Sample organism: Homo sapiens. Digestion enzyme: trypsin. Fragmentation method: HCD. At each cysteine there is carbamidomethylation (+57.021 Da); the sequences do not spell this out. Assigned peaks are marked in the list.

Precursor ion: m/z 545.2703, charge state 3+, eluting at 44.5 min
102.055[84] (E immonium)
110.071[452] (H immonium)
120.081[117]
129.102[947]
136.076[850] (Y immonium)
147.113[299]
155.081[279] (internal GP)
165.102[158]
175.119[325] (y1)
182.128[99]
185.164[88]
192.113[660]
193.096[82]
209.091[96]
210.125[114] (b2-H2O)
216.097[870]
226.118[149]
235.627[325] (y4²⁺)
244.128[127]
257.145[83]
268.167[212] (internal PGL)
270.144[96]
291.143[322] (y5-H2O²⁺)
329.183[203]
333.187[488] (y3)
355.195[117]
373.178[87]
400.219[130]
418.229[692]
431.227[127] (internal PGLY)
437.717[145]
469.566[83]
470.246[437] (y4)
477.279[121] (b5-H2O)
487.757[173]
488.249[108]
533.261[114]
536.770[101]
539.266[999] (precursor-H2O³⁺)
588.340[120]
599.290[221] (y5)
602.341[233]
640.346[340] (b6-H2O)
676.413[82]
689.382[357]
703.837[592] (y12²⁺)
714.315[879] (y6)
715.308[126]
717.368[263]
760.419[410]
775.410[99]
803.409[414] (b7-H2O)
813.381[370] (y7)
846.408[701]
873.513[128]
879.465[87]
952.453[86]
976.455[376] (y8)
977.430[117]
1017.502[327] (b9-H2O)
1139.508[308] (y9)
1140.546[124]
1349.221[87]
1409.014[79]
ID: [+42.0106]-KGPGLYYVDEHGTR
Estimated confidence: 99%
Elemental formula: C73H108N20O23; Theoretical neutral mass: 1632.7896 Da; Mass error: -0.3 ppm; Share of listed intensity explained: 50%; From protein: Proteasome subunit beta type-8 (PSMB8, P28062); Location: 179-192; Organism: Homo sapiens; Stretches of unproven order: K1-G2, P3-L5, G12-T13